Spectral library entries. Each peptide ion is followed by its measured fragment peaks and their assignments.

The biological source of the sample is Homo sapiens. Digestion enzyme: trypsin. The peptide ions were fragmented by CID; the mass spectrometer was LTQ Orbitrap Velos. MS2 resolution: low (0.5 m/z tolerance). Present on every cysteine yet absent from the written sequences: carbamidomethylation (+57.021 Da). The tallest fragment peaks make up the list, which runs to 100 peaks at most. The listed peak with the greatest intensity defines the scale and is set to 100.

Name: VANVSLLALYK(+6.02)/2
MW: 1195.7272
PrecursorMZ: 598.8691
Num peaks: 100
285.4 12 b3
316.4 10 y2
356.4 16 a4
357.4 6
384.4 24 b4
385.4 4 b4 iso1
429.4 13 y3
453.4 4 b5-H2O
468.5 4
471.4 7 b5
484.3 4
485.0 7
486.2 4
499.1 6
500.4 26 y4
513.9 17 y9^2
527.5 6
542.5 4
546.5 4
549.3 4
550.1 4
554.5 4
555.6 4
560.7 5
565.2 4
566.3 9
567.2 7
569.4 4
570.4 4
571.6 4
572.8 4
574.6 4
576.6 5
577.6 9
578.6 6
579.5 4
580.5 14
581.5 16
582.4 4
583.5 14
584.5 16 b6
586.1 11
586.8 10
587.5 6
588.7 9
589.7 41 p-H2O^2
590.5 31
591.9 6
592.6 8
606.5 4
613.5 19 y5
641.5 4
650.7 6
679.4 6
680.6 11 b7-NH3
684.6 6
697.1 5
697.7 14 b7
698.6 5 b7 iso1
707.7 4
726.6 22 y6
727.6 4 y6 iso1
740.1 6
741.3 4
742.3 7
747.7 4
755.6 4
767.8 8
768.6 16 b8
771.8 7
772.7 5
782.8 5
784.7 6
791.3 7
792.0 5
803.7 11
810.7 9
811.7 5
812.8 7
813.6 100 y7
814.6 11 y7 iso1
817.8 4
818.9 7
819.6 4
828.8 4
837.6 4
841.6 8
846.9 5
864.7 4 b9-NH3
881.7 16 b9
882.7 4 b9 iso1
912.7 16 y8
926.7 8
935.7 5
968.6 4
997.7 17
1026.7 39 y9
1027.7 8
1044.7 8 b10
1045.6 6 b10 iso1
ID confidence: confident, 99%